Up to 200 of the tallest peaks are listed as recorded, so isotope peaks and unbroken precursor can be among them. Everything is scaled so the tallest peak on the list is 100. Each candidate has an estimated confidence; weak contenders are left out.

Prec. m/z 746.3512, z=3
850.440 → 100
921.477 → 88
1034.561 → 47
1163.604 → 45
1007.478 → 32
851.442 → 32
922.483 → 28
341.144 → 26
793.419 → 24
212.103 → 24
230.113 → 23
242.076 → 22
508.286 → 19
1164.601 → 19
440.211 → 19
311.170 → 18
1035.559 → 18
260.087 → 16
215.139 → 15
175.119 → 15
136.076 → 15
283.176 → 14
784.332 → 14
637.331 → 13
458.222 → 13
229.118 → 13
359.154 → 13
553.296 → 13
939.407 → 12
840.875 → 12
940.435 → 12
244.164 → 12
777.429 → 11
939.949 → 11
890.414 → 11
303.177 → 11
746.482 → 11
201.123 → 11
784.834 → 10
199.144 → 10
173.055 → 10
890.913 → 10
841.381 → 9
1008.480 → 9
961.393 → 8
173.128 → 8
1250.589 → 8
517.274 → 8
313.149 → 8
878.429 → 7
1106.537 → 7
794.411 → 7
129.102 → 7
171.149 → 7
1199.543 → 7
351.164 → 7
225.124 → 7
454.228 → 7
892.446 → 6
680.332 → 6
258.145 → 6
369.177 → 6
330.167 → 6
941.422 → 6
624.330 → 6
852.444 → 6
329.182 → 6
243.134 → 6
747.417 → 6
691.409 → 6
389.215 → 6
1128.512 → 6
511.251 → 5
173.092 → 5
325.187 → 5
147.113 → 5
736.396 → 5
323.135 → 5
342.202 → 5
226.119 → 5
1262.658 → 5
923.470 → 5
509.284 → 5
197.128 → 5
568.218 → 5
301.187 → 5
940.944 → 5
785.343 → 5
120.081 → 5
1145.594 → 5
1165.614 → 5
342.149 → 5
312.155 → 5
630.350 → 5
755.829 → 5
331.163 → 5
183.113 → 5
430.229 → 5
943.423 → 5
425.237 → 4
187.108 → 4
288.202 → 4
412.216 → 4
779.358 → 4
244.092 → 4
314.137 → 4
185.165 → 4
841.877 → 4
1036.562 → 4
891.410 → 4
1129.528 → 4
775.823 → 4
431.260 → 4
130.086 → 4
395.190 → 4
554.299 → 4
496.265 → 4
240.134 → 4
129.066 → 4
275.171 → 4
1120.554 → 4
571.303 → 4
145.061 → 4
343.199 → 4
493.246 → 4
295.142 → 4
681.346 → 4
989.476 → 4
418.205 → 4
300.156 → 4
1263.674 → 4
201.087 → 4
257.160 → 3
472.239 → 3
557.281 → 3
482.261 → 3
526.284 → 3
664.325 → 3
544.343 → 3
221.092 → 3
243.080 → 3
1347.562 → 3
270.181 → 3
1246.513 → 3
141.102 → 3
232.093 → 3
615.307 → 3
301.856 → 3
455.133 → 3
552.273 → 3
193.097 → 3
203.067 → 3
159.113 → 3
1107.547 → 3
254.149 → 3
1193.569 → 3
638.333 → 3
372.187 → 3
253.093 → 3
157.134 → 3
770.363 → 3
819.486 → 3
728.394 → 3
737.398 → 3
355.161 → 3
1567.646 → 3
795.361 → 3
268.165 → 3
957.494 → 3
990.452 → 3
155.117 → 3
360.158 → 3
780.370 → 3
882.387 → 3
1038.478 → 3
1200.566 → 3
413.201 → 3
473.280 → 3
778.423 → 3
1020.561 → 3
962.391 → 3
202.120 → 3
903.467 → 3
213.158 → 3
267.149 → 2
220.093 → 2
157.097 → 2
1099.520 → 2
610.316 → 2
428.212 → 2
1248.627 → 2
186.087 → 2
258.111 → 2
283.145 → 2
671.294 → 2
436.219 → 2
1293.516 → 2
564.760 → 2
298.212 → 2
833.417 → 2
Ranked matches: {"DGSVVVLGYTDAVGSDQYNQK + a sodium ion in place of a proton (+21.982 Da) (site open)": "fairly high, 90%"}
Peak labels:
* 341.144 = b4-18
* 242.076 = b3-18
* 440.211 = b5-18
* 260.087 = b3
* 136.076 = Y immonium
* 784.332 = y14^2+
* 458.222 = b5
* 359.154 = b4
* 939.407 = y8
* 840.875 = y15^2+
* 939.949 = y17^2+
* 890.414 = y16^2+
* 784.834 = y14^2+ isotope
* 173.055 = b2
* 890.913 = y16^2+ isotope
* 841.381 = y15^2+ isotope
* 129.102 = y1-18
* 1199.543 = b12
* 680.332 = y5
* 258.145 = y2-17
* 389.215 = y3
* 1128.512 = b11
* 147.113 = y1
* 785.343 = y14^2+ 2nd isotope
* 342.149 = b4-18 isotope
* 755.829 = y13^2+
* 331.163 = a4
* 430.229 = a5
* 841.877 = y15^2+ 2nd isotope
* 891.410 = y16^2+ 2nd isotope
* 775.823 = y14-17^2+
* 130.086 = y1-17
* 275.171 = y2
* 145.061 = a2
* 343.199 = int. GSVV
* 989.476 = y18^2+
* 257.160 = y2-18
* 557.281 = b6
* 243.080 = b3-18 isotope
* 1347.562 = y12
* 270.181 = int. VLG
* 1246.513 = y11
* 232.093 = a3
* 552.273 = y4
* 372.187 = y3-17
* 1567.646 = y14
* 795.361 = y6
* 360.158 = b4 isotope
* 882.387 = y7
* 1038.478 = y9
* 298.212 = int. VVV

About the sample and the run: The proteins were cleaved with trypsin. Data were collected with HCD fragmentation on Q Exactive.